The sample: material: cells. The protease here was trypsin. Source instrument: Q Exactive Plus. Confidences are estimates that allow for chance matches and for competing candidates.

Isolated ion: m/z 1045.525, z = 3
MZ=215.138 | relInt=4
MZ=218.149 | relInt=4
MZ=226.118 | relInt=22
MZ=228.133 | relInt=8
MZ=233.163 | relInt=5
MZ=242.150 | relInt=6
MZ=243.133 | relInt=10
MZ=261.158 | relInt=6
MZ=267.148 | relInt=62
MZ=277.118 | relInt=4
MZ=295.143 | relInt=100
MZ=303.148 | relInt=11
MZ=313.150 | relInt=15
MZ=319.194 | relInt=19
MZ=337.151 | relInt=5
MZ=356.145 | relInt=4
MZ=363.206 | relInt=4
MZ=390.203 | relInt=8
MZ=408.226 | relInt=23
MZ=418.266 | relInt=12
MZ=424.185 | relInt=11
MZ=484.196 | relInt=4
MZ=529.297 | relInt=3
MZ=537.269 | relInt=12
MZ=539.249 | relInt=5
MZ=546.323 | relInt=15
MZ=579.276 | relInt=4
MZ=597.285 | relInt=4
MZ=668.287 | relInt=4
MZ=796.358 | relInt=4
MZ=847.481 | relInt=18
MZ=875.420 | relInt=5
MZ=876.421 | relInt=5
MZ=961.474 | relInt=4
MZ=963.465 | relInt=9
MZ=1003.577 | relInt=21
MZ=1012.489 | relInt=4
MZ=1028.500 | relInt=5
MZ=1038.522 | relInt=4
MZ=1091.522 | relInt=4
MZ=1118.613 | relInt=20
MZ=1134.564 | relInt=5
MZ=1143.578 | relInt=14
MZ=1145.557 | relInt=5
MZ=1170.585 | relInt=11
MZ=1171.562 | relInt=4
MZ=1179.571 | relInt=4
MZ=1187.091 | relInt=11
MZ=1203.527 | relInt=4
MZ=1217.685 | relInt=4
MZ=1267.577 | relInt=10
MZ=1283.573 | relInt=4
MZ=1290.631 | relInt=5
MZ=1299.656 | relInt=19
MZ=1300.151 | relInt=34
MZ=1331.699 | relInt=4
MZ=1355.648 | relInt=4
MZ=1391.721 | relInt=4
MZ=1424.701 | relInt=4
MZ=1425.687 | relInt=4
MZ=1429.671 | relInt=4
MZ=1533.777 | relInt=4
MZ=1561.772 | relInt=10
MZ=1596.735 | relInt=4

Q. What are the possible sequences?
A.
1. FFIEPQSPEEQLKDDNVDGVSTIQVTAK - 0.99

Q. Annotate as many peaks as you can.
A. {"internal TI": 215.138, "y2": 218.149, "internal PQ": 226.118, "internal QV": 228.133, "internal FI-CO": 233.163, "internal QL": 242.150, "internal IE": 243.133, "internal FI": 261.158, "a2": 267.148, "b2": 295.143, "internal PQS": 313.150, "y3": 319.194, "internal PEE": 356.145, "internal FIE": 390.203, "b3": 408.226, "y4": 418.266, "y5-NH3": 529.297, "b4": 537.269, "internal PQSPE": 539.249, "y5": 546.323, "internal PEEQL": 597.285, "internal PQSPEE": 668.287, "y8": 847.481, "y10": 1003.577, "y11": 1118.613, "y21-H2O++": 1134.564, "y21++": 1143.578, "y22++": 1187.091, "y12": 1217.685, "y24-H2O++": 1290.631, "y24++": 1299.656, "y24++ 13C": 1300.151, "y13": 1331.699, "y25-NH3++": 1355.648, "y15": 1561.772}

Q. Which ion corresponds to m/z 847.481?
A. The peak at m/z 847.481 comes from y8, that is, the last 8 residues (STIQVTAK), charge 1+.

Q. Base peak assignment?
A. Peak at m/z 295.143, assigned b2: the first 2 residues (FF), charge 1+.